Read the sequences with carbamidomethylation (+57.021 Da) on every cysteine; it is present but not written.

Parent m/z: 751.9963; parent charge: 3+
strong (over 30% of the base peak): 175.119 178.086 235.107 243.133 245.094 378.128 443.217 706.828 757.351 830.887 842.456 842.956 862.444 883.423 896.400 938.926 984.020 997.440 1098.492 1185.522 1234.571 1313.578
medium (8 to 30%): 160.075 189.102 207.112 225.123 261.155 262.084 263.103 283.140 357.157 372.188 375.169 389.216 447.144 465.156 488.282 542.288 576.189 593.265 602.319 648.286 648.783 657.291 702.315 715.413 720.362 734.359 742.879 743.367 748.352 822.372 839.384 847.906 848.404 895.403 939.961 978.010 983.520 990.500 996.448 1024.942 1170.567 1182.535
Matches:
#1 [Acetyl]-YGDSEFTVQSTTGHCVHMR, 0.90
Modifications: acetylation on the N-terminus
Monoisotopic mass: 2252.9579 Da
Precursor mass error: +4.1 ppm
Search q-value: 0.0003
Species: Mus musculus
Measured neutral mass: 2252.967 Da
Residues whose order the peaks leave open: H17-M18
Ion assignments: 178.09 [a1], 830.89 [y14²⁺], 757.35 [y13²⁺], 378.13 [b3], 245.09 [b2-H2O], 1185.52 [y10], 997.44 [y8], 896.40 [y7], 1313.58 [y11], 706.83 [y12²⁺], 175.12 [y1], 938.93 [y16²⁺], 235.11 [a2], 1098.49 [y9], 443.22 [y3], 657.29 [y11²⁺], 593.27 [y10²⁺], 702.32 [y5], 576.19 [b5-H2O], 648.78 [y11-NH3²⁺], 996.45 [y17²⁺], 895.40 [y15²⁺], 839.38 [y6], 447.14 [b4-H2O], 263.10 [b2], 1024.94 [y18²⁺], 465.16 [b4], 648.29 [y11-H2O²⁺], 542.29 [y4], 748.35 [y13-H2O²⁺], 822.37 [y14-NH3²⁺]

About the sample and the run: Organism of origin: Mus musculus. Sample conditions: strain: C57BL/6; material: jejunum enterocytes. The proteins had been digested by trypsin. MS/MS fragmentation: HCD.